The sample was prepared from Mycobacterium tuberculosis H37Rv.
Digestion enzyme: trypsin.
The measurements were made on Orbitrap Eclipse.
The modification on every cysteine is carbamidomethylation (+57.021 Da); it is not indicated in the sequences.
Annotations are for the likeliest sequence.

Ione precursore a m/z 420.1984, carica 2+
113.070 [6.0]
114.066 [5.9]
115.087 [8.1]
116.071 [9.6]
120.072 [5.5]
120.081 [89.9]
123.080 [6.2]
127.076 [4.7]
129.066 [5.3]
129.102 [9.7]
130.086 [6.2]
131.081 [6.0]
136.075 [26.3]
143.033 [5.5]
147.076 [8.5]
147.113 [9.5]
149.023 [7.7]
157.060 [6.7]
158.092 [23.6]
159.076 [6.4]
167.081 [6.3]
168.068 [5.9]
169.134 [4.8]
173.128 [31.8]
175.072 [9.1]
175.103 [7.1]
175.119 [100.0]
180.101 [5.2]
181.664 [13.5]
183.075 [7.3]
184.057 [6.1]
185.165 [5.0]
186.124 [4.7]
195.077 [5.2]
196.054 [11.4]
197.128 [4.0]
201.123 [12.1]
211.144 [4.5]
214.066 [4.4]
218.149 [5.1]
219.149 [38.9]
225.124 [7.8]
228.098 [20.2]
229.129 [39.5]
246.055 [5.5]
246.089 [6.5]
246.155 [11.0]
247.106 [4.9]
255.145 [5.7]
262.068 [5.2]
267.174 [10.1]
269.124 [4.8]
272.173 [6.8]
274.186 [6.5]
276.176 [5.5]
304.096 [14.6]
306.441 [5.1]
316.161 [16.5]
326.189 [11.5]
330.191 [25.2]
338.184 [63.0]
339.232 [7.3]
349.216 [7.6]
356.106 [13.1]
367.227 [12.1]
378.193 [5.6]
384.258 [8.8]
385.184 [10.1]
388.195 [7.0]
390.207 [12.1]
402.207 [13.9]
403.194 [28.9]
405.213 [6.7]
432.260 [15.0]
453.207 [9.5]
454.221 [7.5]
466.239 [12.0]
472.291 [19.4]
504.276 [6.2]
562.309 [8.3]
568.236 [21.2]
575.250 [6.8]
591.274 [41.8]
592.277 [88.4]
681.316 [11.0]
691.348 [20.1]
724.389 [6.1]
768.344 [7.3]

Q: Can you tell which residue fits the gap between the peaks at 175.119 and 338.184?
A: They sit 163.065 apart, and that matches tyrosine (Y) (residue mass 163.063).

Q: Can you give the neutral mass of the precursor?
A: First m/z − 1.00728, then × 2: 838.382 Da.

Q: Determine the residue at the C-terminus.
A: That is arginine (R).

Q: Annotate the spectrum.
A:
a2	131.081
imm Y	136.075
y1-NH3	158.092
b2	159.076
y1	175.119
y2	338.184
y3	453.207
y4	568.236
y5	681.316
y6	768.344

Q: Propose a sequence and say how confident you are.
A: ASLDDYR
P(correct): 99%

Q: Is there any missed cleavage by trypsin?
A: No missed sites.

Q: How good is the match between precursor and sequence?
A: We calculate m/z 420.1983, so the error is +0.2 ppm.

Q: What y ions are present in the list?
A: y1, y2, y3, y4, y5 and y6.